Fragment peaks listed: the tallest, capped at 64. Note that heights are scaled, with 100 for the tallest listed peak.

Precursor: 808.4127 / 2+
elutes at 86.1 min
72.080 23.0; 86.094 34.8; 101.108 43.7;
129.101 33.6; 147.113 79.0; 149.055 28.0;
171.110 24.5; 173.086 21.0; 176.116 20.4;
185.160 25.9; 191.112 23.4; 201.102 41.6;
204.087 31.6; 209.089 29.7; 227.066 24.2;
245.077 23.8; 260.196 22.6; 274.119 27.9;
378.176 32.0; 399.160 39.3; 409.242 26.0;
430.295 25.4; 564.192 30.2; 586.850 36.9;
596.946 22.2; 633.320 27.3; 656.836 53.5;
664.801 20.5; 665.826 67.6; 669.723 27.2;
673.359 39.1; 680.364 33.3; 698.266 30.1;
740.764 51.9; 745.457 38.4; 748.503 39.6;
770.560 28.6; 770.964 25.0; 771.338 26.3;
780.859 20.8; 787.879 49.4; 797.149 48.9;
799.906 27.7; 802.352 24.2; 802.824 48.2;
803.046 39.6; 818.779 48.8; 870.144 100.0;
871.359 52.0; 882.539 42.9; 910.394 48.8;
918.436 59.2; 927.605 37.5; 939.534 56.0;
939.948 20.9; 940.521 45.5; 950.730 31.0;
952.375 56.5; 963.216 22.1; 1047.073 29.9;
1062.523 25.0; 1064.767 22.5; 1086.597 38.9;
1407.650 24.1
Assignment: LGDDEFGHMLAGILK
Reliability: 0.99
Formula: C72H114N18O22S
Intensity explained: 28%
Cleavages seen: 9 of 14
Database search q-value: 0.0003
Neutral mass: 1614.811 Da
Order taken from the database: L1-G2, D4-E5, M9-A11, G12-I13
Identified fragments:
86.094 → L/I immonium
101.108 → K immonium
129.101 → y_1-H2O
147.113 → y_1
171.110 → b_2
260.196 → y_2
430.295 → y_4
656.836 → y_12-H2O^2
665.826 → y_12^2
745.457 → y_7
799.906 → precursor-NH3^2
871.359 → b_8
882.539 → y_8
939.534 → y_9
1086.597 → y_10

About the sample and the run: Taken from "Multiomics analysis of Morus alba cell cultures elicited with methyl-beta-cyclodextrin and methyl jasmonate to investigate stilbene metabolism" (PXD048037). Source species: Morus alba. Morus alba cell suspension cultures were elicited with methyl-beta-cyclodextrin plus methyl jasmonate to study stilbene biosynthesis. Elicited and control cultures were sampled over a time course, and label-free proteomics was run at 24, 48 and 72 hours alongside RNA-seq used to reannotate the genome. Conditions of this sample: material: suspension culture cells; extract: total protein, phenol extraction, tryptic digest. Protease: trypsin. Precursors were fragmented using CID; instrument: 6550 iFunnel Q-TOF LC/MS.